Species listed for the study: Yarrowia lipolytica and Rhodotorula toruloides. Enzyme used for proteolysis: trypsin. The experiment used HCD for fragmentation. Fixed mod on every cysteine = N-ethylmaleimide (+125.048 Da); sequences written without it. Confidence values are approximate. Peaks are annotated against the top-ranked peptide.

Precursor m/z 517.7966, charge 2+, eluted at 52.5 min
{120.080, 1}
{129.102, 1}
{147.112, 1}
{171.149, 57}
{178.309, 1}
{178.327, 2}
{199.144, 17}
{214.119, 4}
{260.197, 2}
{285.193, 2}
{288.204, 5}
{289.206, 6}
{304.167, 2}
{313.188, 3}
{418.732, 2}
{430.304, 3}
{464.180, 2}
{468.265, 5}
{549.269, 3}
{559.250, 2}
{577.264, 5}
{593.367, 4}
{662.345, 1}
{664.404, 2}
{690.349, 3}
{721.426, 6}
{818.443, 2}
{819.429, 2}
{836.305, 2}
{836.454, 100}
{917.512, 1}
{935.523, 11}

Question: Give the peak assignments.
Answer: y1-H2O 129.102 | y1 147.112 | a2 171.149 | b2 199.144 | y2 260.197 | y8²⁺ 418.732 | y4 430.304 | y9²⁺ 468.265 | y5 593.367 | y6 664.404 | y7 721.426 | y8-H2O 818.443 | y8-NH3 819.429 | y8 836.454 | y9-H2O 917.512 | y9 935.523

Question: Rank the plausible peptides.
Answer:
1. VVDGAYGLLK | 0.99